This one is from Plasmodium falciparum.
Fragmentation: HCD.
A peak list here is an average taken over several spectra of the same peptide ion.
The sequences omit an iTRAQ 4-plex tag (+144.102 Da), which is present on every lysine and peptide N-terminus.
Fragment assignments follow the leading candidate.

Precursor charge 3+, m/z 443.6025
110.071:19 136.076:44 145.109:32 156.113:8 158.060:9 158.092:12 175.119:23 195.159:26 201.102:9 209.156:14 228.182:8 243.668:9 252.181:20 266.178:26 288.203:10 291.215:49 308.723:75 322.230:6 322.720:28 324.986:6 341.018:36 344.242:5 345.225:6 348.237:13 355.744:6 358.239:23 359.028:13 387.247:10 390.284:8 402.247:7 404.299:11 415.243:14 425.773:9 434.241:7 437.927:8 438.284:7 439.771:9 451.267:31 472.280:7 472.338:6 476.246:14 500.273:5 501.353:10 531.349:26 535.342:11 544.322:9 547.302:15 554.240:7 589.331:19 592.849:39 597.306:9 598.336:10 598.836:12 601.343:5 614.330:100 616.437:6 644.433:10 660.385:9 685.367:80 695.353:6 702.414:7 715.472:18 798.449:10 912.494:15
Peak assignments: imm(Y) = 136.076, whole tag = 145.109, y1-17 = 158.092, y1 = 175.119, b1^2 = 209.156, b2^2 = 266.178, y2 = 288.203, b3^2 = 322.720, b4^2 = 358.239, y3-17 = 434.241, parent-17^3 = 437.927, b5^2 = 439.771, y3 = 451.267, b2 = 531.349, y4-17 = 597.306, y4 = 614.330, a3 = 616.437, b3 = 644.433, y5 = 685.367, b4 = 715.472, y6 = 798.449, y7 = 912.494
Candidates:
1. KNLAYYLR | 99%
Modifications: only the fixed ones
Elemental formula: C57[13C]6H101N15[15N]2O14
Theoretical neutral mass: 1327.7856 Da
Intensity explained: 48%
Stretches of unproven order: none